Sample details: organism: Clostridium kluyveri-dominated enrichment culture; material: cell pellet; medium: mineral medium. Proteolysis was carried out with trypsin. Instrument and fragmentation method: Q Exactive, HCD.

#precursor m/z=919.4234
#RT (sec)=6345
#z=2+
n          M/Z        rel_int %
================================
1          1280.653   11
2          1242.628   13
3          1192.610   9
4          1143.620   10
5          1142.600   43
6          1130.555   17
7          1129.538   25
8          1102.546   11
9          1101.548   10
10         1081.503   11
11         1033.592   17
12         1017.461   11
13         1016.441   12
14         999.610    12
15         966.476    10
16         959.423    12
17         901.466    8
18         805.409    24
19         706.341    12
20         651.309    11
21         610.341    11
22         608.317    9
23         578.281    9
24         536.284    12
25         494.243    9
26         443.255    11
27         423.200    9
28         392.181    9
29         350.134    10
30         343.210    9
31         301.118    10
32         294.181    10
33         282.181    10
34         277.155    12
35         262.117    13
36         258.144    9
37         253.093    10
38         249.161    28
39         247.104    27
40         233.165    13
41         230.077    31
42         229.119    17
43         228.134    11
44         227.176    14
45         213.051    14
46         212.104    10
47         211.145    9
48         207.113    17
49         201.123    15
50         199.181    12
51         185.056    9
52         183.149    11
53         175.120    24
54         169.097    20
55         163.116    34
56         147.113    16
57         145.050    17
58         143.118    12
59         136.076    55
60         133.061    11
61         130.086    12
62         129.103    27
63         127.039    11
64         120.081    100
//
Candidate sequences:
* IYDAMLHDGLIDSFNN	99%
Modified residues: none
Chemical formula: C81H120N20O27S
Error: -1.6 ppm
Neutral mass: 1836.832 Da
Cleavage: one end was not made by the enzyme
Order taken from the database: I1-Y2, A4-D8, D12-F14
Fragment matches:
y1: 133.061
y2: 247.104
b2: 277.155
b3: 392.181
b8: 959.423
b9: 1016.441
b10: 1129.538
b11: 1242.628
y2-NH3: 230.077
a2: 249.161
int YDA: 350.134
int LHDG: 423.200
immonium F: 120.081
immonium Y: 136.076